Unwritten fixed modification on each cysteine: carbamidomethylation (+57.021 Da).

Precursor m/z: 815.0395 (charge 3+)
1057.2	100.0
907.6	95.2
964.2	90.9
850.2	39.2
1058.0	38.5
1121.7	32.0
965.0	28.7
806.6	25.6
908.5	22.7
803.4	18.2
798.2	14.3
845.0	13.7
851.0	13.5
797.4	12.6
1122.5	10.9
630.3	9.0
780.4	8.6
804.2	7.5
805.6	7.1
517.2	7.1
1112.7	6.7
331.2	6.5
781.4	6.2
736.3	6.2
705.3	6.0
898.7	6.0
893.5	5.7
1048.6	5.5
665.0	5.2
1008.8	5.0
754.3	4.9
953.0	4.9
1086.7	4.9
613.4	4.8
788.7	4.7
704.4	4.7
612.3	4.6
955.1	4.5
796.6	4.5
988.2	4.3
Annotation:
| m/z | ion |
|---|---|
| 665.0 | y11(2+) |
| 806.6 | y13(2+) +PW |
| 850.2 | y14(2+) +S |
| 907.6 | y15(2+) +D |
| 964.2 | y16(2+) +L |
| 1057.2 | y17(2+) +W |
| 1121.7 | y18(2+) +E |
| 331.2 | b3 +NSE |
| 517.2 | b4 +W |
| 630.3 | b5 +L |
| 797.4 | y13-18(2+) |
| 798.2 | y13-17(2+) |
| 955.1 | y16-18(2+) |
| 1112.7 | y18-18(2+) |
| 612.3 | b5-18 |
| 613.4 | b5-17 |
| 953.0 | b16-18(2+) |
Interpretation: NSEWLDSPWGDFFVNKDQMK (prob. 0.90)
Calculated monoisotopic mass: 2442.0950 Da; Mass error: +0.7 ppm; Explained intensity: 66%; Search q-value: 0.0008; Observed mass: 2442.097 Da

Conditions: Material from Magallana gigas was analysed. The sample: material: gill mitochondria; extract: phosphoprotein-enriched mitochondrial proteins. Digestion was done with trypsin. The fragment scans are low resolution (about ±0.5 m/z).